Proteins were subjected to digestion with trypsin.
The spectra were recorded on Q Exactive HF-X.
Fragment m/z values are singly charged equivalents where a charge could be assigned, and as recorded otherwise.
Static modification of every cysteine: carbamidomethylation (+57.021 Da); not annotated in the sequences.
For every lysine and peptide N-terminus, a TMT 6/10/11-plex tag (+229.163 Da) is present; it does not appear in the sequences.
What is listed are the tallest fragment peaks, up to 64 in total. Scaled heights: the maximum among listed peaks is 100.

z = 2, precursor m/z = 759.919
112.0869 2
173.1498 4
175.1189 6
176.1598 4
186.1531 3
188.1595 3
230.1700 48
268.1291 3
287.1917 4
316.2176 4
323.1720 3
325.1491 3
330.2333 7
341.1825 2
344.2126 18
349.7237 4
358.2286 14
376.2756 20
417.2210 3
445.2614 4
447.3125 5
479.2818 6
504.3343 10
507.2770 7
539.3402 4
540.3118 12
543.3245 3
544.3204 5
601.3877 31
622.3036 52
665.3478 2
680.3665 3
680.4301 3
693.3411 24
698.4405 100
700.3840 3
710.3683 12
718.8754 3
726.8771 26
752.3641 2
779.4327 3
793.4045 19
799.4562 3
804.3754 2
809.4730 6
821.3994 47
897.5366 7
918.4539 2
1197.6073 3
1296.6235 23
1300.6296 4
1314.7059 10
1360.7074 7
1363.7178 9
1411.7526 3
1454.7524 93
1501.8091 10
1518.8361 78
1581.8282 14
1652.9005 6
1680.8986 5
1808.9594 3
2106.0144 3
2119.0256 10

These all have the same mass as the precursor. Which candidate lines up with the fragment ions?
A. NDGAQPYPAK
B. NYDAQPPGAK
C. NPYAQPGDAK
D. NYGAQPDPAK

Option B: NYDAQPPGAK.

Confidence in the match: 0.99
Interpreted peaks: tag ion 230.1700, a1 316.2176, int QPP 323.1720, b1 344.2126, y5^2 349.7237, y1 376.2756, y2 447.3125, a2 479.2818, y3 504.3343, b2 507.2770, y4 601.3877, b3 622.3036, a4 665.3478, b4 693.3411, y5 698.4405, a5 793.4045, b5-17 804.3754, y6-17 809.4730, b5 821.3994, y7 897.5366, b6 918.4539, prec 1518.8361